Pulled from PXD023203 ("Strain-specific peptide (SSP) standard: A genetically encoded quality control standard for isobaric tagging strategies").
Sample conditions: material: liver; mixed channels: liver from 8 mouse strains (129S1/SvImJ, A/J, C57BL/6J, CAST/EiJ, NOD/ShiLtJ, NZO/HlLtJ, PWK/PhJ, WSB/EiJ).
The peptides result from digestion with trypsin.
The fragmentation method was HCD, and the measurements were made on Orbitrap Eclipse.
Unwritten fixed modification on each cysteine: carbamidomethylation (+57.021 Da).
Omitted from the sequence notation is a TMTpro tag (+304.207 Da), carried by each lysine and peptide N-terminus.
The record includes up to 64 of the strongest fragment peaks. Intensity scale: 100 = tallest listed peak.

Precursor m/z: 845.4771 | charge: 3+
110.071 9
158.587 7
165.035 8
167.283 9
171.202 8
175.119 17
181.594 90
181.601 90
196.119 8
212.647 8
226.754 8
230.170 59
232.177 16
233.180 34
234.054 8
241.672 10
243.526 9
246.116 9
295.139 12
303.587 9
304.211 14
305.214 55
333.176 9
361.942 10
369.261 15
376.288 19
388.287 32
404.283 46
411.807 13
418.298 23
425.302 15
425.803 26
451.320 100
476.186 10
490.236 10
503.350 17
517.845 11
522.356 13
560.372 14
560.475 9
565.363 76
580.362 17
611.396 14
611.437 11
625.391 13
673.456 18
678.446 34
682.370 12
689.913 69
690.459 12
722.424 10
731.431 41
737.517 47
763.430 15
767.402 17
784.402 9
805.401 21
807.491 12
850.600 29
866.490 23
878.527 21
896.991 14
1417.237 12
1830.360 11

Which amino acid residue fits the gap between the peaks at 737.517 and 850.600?
Taking the difference yields 113.083, in agreement with leucine or isoleucine (L/I), residue mass 113.084.

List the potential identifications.
KLPSQSEM[Oxidation]MAEINK, 95%

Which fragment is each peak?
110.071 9 ?
158.587 7 ?
165.035 8 ?
167.283 9 ?
171.202 8 ?
175.119 17 ?
181.594 90 ?
181.601 90 ?
196.119 8 ?
212.647 8 ?
226.754 8 ?
230.170 59 ?
232.177 16 ?
233.180 34 ?
234.054 8 ?
241.672 10 ?
243.526 9 ?
246.116 9 ?
295.139 12 ?
303.587 9 ?
304.211 14 ?
305.214 55 whole tag
333.176 9 ?
361.942 10 ?
369.261 15 b1²⁺
376.288 19 ?
388.287 32 ?
404.283 46 ?
411.807 13 ?
418.298 23 ?
425.302 15 ?
425.803 26 b2²⁺
451.320 100 y1
476.186 10 ?
490.236 10 ?
503.350 17 ?
517.845 11 b4²⁺
522.356 13 ?
560.372 14 ?
560.475 9 ?
565.363 76 y2
580.362 17 ?
611.396 14 ?
611.437 11 ?
625.391 13 b6²⁺
673.456 18 ?
678.446 34 y3
682.370 12 ?
689.913 69 b7²⁺
690.459 12 ?
722.424 10 ?
731.431 41 ?
737.517 47 b1
763.430 15 b8²⁺
767.402 17 ?
784.402 9 ?
805.401 21 ?
807.491 12 y4
850.600 29 b2
866.490 23 ?
878.527 21 y5
896.991 14 ?
1417.237 12 ?
1830.360 11 ?

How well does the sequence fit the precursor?
Theoretical m/z = 845.4761, thus error = +1.1 ppm.